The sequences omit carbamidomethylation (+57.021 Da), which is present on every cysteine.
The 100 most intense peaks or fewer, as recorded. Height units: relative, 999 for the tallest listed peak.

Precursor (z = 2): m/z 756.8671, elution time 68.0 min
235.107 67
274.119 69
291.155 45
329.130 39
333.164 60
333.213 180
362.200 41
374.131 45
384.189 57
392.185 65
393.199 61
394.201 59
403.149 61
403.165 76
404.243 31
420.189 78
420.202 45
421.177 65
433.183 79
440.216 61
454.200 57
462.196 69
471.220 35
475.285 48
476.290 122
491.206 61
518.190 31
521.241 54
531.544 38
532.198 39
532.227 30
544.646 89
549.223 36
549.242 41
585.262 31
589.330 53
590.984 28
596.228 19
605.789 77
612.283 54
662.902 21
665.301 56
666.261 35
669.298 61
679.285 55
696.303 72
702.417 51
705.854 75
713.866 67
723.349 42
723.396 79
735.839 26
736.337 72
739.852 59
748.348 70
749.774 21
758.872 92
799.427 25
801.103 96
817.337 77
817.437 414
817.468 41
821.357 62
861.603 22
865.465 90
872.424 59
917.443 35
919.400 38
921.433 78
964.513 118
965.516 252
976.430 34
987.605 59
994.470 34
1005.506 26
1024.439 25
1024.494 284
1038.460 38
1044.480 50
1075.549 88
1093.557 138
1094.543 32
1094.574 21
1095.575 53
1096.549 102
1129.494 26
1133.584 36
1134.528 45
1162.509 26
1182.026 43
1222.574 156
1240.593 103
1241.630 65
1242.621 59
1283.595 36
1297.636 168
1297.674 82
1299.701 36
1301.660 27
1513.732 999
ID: SQGFEFDLNAAVSK
Confidence in the match: secure, 99%
Modifications: none
Mass error: -3.9 ppm
Share of listed intensity explained: 25%
Backbone bonds with an ion: 9 of 13
Protein: TonB-dependent siderophore receptor (Fjoh_2282, A5FHK9)
Location: 660-673
Taxon: Flavobacterium johnsoniae
Measured neutral mass: 1511.720 Da
Order not shown by the fragments: S1-Q2, G3-F4, V12-K14
Peak identities: 333.213 [y3], 403.165 [b4-NH3], 404.243 [y4], 420.189 [b4], 462.196 [internal QGFE], 475.285 [y5], 532.198 [b5-NH3], 549.223 [b5], 589.330 [y6], 679.285 [b6-NH3], 696.303 [b6], 702.417 [y7], 748.348 [precursor-NH3²⁺], 799.427 [y8-H2O], 817.437 [y8], 964.513 [y9], 1038.460 [b9], 1075.549 [y10-H2O], 1093.557 [y10], 1162.509 [b11-H2O], 1297.636 [y12]

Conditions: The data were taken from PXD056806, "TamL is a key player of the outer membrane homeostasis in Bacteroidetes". Origin (species): Flavobacterium johnsoniae. Enzyme used for proteolysis: trypsin. Mass spectrometer: timsTOF Pro.